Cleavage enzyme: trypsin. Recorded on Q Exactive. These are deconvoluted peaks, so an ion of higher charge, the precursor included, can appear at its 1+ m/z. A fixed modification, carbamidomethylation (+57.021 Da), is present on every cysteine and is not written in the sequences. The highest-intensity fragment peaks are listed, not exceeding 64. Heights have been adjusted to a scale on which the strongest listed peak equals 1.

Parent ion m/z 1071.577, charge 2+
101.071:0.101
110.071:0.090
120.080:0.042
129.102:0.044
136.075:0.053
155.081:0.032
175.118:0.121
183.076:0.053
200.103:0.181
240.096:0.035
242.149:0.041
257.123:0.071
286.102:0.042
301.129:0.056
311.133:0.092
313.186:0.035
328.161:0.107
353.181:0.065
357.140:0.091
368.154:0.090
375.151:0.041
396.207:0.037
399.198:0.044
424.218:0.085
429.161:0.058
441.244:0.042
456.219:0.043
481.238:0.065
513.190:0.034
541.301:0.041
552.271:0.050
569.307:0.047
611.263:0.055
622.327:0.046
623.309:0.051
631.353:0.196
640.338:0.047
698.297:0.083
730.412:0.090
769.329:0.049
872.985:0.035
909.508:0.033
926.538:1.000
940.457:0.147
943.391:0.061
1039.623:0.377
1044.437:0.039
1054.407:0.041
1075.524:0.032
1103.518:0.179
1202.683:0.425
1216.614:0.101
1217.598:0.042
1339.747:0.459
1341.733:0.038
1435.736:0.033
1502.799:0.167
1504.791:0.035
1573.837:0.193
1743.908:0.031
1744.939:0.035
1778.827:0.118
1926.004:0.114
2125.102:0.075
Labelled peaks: 175.118: y1 +R | 631.353: y6 | 730.412: y7 +V | 926.538: y9 +PV | 1039.623: y10 +L | 1202.683: y11 +Y | 1339.747: y12 +H | 1502.799: y13 +Y | 1573.837: y14 +A | 200.103: b2 +AQ | 328.161: b3 +Q | 399.198: b4 +A | 456.219: b5 +G | 569.307: b6 +L | 640.338: b7 +A | 940.457: b9 +YH | 1103.518: b10 +Y | 552.271: b10 2+ | 1216.614: b11 +L | 909.508: y9-NH3 | 1926.004: y18-NH3 | 183.076: b2-NH3 | 311.133: b3-NH3 | 622.327: b7-H2O | 623.309: b7-NH3 | 1075.524: a10 | 242.149: int. QL | 257.123: int. QQ | 301.129: int. YH | 313.186: int. AGLA | 101.071: Imm-Q | 110.071: Imm-H | 136.075: Imm-Y
Leading candidate: AQQAGLAYHYLPVVGGQLTR, 99%
Modified residues: none
Molecular formula: C97H152N28O27
Bonds covered: 13 of 19